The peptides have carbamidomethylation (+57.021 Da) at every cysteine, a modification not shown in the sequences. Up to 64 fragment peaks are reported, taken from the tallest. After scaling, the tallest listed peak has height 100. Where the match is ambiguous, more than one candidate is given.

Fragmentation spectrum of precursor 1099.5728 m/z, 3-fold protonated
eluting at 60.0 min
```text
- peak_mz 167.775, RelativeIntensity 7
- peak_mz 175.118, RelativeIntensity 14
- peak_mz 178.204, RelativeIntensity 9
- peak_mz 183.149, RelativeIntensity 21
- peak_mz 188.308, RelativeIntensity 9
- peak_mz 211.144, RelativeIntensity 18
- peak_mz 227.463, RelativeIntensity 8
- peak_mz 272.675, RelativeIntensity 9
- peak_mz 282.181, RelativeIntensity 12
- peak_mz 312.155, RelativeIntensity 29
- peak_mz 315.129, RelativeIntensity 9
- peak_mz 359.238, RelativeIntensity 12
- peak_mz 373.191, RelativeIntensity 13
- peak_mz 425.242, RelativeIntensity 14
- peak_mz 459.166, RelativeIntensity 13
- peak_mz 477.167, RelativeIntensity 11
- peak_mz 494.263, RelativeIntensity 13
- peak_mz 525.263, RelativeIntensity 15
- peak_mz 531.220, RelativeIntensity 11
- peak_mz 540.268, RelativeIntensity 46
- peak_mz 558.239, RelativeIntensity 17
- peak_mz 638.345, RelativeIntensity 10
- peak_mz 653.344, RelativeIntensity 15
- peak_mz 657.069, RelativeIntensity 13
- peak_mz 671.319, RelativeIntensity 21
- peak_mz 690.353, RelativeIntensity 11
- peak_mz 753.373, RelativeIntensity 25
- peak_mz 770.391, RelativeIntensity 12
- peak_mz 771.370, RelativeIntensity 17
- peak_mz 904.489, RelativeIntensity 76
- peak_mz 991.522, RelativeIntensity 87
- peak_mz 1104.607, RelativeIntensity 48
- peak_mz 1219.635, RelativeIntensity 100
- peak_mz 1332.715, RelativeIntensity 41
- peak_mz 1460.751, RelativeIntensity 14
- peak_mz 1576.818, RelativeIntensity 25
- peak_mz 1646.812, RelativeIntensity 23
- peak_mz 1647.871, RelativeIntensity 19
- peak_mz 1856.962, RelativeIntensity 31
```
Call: IVCTNTVPVDLDLPIADQIDISPTFAEAIR
Probability correct: 90%
Modifications: only the fixed ones; Precursor error: -1.3 ppm; Cleavages seen: 11 of 29; Species: Saccharomyces cerevisiae
What each peak is:
```text
- peak_mz 167.775, RelativeIntensity 7, id ?
- peak_mz 175.118, RelativeIntensity 14, id y1
- peak_mz 178.204, RelativeIntensity 9, id ?
- peak_mz 183.149, RelativeIntensity 21, id internal LP-CO
- peak_mz 188.308, RelativeIntensity 9, id ?
- peak_mz 211.144, RelativeIntensity 18, id internal LP
- peak_mz 227.463, RelativeIntensity 8, id ?
- peak_mz 272.675, RelativeIntensity 9, id ?
- peak_mz 282.181, RelativeIntensity 12, id internal PIA
- peak_mz 312.155, RelativeIntensity 29, id internal PVD
- peak_mz 315.129, RelativeIntensity 9, id internal ADQ
- peak_mz 359.238, RelativeIntensity 12, id y3
- peak_mz 373.191, RelativeIntensity 13, id b3
- peak_mz 425.242, RelativeIntensity 14, id internal PVDL
- peak_mz 459.166, RelativeIntensity 13, id ?
- peak_mz 477.167, RelativeIntensity 11, id ?
- peak_mz 494.263, RelativeIntensity 13, id ?
- peak_mz 525.263, RelativeIntensity 15, id internal PIADQ
- peak_mz 531.220, RelativeIntensity 11, id ?
- peak_mz 540.268, RelativeIntensity 46, id internal PVDLD
- peak_mz 558.239, RelativeIntensity 17, id ?
- peak_mz 638.345, RelativeIntensity 10, id ?
- peak_mz 653.344, RelativeIntensity 15, id ?
- peak_mz 657.069, RelativeIntensity 13, id ?
- peak_mz 671.319, RelativeIntensity 21, id b6-H2O
- peak_mz 690.353, RelativeIntensity 11, id ?
- peak_mz 753.373, RelativeIntensity 25, id ?
- peak_mz 770.391, RelativeIntensity 12, id b7-H2O
- peak_mz 771.370, RelativeIntensity 17, id b7-NH3
- peak_mz 904.489, RelativeIntensity 76, id y8
- peak_mz 991.522, RelativeIntensity 87, id y9
- peak_mz 1104.607, RelativeIntensity 48, id y10
- peak_mz 1219.635, RelativeIntensity 100, id y11
- peak_mz 1332.715, RelativeIntensity 41, id y12
- peak_mz 1460.751, RelativeIntensity 14, id y13
- peak_mz 1576.818, RelativeIntensity 25, id ?
- peak_mz 1646.812, RelativeIntensity 23, id y15
- peak_mz 1647.871, RelativeIntensity 19, id ?
- peak_mz 1856.962, RelativeIntensity 31, id y17
```

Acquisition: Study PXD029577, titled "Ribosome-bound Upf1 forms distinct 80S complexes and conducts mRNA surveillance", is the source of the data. Biological source: Saccharomyces cerevisiae. Conditions of this sample: method: Orbitrap Fusion Lumos, C-terminal FLAG tag dataset. The enzyme used for digestion was trypsin.